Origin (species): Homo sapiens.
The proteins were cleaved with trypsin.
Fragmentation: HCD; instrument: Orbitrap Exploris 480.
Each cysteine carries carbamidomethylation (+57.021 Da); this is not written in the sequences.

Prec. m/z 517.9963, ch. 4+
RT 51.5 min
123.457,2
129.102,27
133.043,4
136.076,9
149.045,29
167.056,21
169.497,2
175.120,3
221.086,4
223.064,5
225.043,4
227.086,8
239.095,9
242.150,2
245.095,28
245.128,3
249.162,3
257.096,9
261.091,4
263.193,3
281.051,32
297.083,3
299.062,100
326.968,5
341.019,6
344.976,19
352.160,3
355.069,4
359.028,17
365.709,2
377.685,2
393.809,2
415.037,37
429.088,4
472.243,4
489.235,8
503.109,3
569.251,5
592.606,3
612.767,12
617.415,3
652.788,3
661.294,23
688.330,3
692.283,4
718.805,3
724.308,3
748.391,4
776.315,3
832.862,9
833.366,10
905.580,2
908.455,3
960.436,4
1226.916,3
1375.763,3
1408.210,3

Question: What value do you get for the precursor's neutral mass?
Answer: With 1.00728 as the proton mass, (m/z − 1.00728) × 4 = 2067.956 Da.

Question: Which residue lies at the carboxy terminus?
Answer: Arginine, written R.

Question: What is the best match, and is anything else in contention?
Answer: IYKLDDPSCPRPECYR, confident, 99%

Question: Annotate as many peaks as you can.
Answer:
mz,ion
133.043,Imm-C(cam)
136.076,Imm-Y
175.120,y_1
249.162,a_2
489.235,y_7 2+
569.251,y_8 2+
612.767,y_9 2+
661.294,y_10 2+
718.805,y_11 2+
724.308,y_5
748.391,b_6
776.315,y_12 2+
832.862,y_13 2+
833.366,y_13 2+ iso1
960.436,y_7-NH3

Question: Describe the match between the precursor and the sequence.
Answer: Expected m/z 517.9949; deviation +2.6 ppm.

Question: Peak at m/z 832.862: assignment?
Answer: m/z 832.862 is assigned as y_13 2+, that is, the last 13 residues (LDDPSCPRPECYR), charge 2+.